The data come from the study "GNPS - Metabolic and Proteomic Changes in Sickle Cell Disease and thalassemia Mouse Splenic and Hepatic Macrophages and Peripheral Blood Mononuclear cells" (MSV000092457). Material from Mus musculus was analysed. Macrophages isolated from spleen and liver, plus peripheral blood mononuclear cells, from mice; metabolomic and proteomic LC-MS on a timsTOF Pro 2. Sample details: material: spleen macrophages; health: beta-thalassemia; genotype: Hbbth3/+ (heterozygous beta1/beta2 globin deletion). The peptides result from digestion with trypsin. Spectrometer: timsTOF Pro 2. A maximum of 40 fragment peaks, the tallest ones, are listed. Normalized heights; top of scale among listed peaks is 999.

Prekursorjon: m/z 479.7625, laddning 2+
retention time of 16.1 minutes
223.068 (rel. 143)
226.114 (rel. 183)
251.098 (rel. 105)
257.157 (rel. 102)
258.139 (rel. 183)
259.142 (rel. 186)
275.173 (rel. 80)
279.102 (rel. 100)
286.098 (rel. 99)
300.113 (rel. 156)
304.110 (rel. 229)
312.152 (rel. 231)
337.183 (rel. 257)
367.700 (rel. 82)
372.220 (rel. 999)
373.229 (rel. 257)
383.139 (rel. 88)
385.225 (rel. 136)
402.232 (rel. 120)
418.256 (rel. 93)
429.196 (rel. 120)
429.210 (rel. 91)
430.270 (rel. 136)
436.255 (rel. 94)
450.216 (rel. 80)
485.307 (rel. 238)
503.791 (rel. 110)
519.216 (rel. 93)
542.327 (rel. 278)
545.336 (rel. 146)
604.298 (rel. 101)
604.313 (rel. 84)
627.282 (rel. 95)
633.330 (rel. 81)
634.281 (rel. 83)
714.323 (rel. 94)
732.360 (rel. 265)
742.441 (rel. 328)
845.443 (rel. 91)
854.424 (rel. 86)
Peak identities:
275.173,y(2) +QK
372.220,y(3) +P
485.307,y(4) +I
542.327,y(5) +G
742.441,y(7) +SL
436.255,y(8)^2 +E
304.110,b(3) +SES
Putative peptide: SESLGIPQK (prob. 0.99)
Elemental formula: C41H71N11O15; Monoisotopic mass: 957.5131 Da; Precursor mass error: -2.8 ppm; Share of listed intensity explained: 34%; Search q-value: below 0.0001; Measured neutral mass: 957.510 Da; Stretches of unproven order: Q8-K9